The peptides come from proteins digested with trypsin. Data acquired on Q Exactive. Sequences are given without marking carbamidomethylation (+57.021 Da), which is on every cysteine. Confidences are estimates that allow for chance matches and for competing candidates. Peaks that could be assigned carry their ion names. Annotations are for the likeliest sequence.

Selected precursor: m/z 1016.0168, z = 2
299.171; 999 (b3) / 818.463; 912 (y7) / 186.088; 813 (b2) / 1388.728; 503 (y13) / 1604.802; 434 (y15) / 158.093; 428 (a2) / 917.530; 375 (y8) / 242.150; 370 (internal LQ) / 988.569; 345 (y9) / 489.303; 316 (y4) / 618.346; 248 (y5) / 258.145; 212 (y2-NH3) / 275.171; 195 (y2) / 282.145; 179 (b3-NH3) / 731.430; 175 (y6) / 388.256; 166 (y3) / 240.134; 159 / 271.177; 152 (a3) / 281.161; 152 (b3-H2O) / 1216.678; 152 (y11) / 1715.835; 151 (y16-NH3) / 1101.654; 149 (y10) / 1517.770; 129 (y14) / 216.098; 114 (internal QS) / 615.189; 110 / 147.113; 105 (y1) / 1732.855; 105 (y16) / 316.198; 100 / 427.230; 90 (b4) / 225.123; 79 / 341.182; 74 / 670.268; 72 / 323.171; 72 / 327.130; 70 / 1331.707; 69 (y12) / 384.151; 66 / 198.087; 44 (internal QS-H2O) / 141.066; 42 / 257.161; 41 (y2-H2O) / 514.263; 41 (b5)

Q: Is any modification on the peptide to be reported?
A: None.

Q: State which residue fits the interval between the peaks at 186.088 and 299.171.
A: Peak-to-peak difference 113.083; matches leucine or isoleucine (L/I), residue mass 113.084.

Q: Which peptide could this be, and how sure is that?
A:
  NALQSEGDDLAVSLETLQK, firm, 99%